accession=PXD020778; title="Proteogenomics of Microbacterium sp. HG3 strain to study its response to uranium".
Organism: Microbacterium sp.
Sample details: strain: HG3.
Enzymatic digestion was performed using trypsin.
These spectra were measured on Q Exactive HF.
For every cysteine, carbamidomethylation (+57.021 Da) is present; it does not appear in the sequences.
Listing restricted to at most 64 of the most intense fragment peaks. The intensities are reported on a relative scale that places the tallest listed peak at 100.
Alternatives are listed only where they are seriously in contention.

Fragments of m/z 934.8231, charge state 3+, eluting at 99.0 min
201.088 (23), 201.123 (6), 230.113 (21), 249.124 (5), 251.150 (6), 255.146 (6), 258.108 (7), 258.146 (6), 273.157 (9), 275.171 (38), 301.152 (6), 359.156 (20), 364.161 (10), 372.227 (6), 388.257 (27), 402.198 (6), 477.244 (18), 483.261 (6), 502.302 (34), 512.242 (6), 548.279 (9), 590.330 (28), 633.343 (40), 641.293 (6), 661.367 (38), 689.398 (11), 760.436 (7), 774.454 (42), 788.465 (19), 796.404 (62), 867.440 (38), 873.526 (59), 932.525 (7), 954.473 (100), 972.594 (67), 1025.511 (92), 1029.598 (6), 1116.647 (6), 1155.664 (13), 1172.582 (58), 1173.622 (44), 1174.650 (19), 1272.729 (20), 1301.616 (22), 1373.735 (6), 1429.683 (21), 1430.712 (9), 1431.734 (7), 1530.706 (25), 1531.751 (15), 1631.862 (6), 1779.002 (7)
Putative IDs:
- ALPEHLIVVGSGVTGAEFASAYMNLGAK (secure)
Modifications: none; Theoretical neutral mass: 2801.4422 Da; Precursor error: +1.9 ppm; Matched intensity: 83%; Bonds covered: 19 of 27; Neutral mass: 2801.447 Da; Stretches of unproven order: A1-H5, G12-V13, G15-A16, G26-K28
Assigned peaks: 954.47 (y9) | 1025.51 (y10) | 972.59 (b9) | 796.40 (y7) | 873.53 (b8) | 1172.58 (y11) | 774.45 (b7) | 633.34 (y6) | 867.44 (y8) | 661.37 (b6) | 275.17 (y3) | 502.30 (y5) | 590.33 (internal-PEHLI) | 388.26 (y4) | 1530.71 (y15) | 201.09 (internal-AE) | 1301.62 (y12) | 1429.68 (y14) | 230.11 (internal-TGA) | 359.16 (internal-TGAE) | 1272.73 (b13) | 477.24 (internal-LPEH) | 1155.66 (b12-H2O) | 689.40 (internal-PEHLIV) | 364.16 (internal-PEH) | 548.28 (b5) | 258.11 (internal-GAE) | 1116.65 (b11) | 201.12 (y2-NH3) | 1029.60 (b10) | 301.15 (internal-VGSG) | 258.15 (y3-NH3) | 251.15 (internal-HL)